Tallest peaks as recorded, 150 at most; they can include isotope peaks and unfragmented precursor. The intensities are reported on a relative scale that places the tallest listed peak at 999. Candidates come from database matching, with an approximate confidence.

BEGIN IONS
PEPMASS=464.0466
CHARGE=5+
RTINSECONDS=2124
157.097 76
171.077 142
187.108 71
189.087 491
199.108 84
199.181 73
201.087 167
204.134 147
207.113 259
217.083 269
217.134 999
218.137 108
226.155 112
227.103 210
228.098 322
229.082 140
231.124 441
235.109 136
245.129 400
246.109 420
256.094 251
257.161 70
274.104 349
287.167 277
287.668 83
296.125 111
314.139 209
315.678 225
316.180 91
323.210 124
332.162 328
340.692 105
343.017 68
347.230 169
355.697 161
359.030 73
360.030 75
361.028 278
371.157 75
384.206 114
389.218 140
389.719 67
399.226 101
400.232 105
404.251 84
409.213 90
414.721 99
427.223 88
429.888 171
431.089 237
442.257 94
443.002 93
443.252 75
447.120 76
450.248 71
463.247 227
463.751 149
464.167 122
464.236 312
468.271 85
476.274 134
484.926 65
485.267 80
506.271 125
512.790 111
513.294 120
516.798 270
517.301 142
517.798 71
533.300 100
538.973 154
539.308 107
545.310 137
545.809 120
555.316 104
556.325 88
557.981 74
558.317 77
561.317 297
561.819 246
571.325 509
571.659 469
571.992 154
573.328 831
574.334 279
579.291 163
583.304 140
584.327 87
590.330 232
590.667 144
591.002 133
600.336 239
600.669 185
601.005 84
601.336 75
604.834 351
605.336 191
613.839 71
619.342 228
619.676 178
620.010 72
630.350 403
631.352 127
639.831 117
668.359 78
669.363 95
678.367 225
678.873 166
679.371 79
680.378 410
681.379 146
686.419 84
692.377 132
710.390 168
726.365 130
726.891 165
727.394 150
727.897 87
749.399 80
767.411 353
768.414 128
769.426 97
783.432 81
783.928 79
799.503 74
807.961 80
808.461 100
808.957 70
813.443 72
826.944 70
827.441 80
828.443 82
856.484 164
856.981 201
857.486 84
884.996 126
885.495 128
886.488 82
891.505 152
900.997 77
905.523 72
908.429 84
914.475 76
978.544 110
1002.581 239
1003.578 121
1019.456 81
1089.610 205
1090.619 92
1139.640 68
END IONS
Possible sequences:
#1 SE[Carbamidomethyl]PFSPSLRPEPPKHPESIK - speculative, 30%
#2 [Carbamidomethyl]-SEPFSPSLRPEPPKHPESIK - speculative, 25%
Fragment matches under the best match:
246.109  a2
256.094  b2-H2O
274.104  b2
287.167  y5 2+
287.668  y5 2+ iso1
296.125  internal PES-H2O
314.139  internal PES
323.210  internal PPK
332.162  internal PFS
347.230  y3
355.697  y6 2+
371.157  b3
427.223  internal PESI
468.271  y8 2+
476.274  y4
516.798  y9 2+
517.301  y9 2+ iso1
517.798  y9 2+ iso2
538.973  y14 3+
539.308  y14 3+ iso1
555.316  y5-H2O
571.325  y15 3+
571.659  y15 3+ iso1
571.992  y15 3+ iso2
573.328  y5
574.334  y5 iso1
600.336  y16 3+
600.669  y16 3+ iso1
601.005  y16 3+ iso2
601.336  y16 3+ iso3
680.378  internal PSLRPE
681.379  internal PSLRPE iso1
692.377  y6-H2O
710.390  y6
807.961  y14 2+
808.461  y14 2+ iso1
808.957  y14 2+ iso2
856.484  y15 2+
856.981  y15 2+ iso1
857.486  y15 2+ iso2

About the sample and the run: The sample comes from Homo sapiens. Conditions of this sample: strain: HEK293T; material: Myc-BRD4 immunoprecipitate gel band; genotype: overexpression of Myc-BRD4. Protease for the digest: trypsin. Which instrument and fragmentation? Orbitrap Fusion Lumos and HCD.